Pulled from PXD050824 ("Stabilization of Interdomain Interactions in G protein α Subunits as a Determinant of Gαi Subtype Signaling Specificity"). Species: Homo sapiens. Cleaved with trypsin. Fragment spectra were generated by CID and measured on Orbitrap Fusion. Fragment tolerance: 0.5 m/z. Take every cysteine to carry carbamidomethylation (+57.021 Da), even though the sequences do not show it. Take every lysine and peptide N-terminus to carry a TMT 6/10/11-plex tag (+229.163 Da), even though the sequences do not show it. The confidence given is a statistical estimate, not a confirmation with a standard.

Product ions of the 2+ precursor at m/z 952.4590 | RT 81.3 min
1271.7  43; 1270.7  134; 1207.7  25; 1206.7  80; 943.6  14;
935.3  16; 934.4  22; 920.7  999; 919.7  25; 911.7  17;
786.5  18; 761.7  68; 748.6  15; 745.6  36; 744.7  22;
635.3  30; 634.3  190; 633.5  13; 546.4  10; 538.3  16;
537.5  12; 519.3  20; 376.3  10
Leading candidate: CEDPTSYM[Oxidation]EVAK
Match probability: 90%
Modified residues: oxidation on M8
Calculated mass: 1902.9109 Da
Error: -3.9 ppm
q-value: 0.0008
Source protein: Proton-coupled zinc antiporter SLC30A1 (SLC30A1, Q9Y6M5)
Protein positions: 390-401
Taxon: Homo sapiens
Order not fixed by the main ion series: C1-E2, P4-E9, V10-A11
Ions assigned:
| m/z | ion |
|---|---|
| 376.3 | y1 |
| 519.3 | b2 |
| 546.4 | y3 |
| 634.3 | b3 |
| 635.3 | b3 iso1 |
| 1270.7 | y9 |
| 1271.7 | y9 iso1 |